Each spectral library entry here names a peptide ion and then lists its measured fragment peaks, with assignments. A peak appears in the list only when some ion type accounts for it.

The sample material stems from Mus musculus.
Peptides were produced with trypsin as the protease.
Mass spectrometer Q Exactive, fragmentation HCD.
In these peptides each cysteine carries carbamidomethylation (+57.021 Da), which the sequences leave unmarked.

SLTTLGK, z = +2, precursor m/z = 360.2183
60.045	194	a1
74.060	89	imm(T)
84.081	209	imm(K-NH3)
86.097	511	imm(L/I)
129.102	152	y1-H2O
130.086	63	y1-NH3
147.112	118	y1
173.128	999	a2
185.092	43	int(TT-H2O)
186.123	53	y2-H2O
201.123	123	b2
203.102	37	int(TT)
204.134	282	y2
317.218	137	y3
418.266	74	y4
519.313	213	y5
Conf.: confident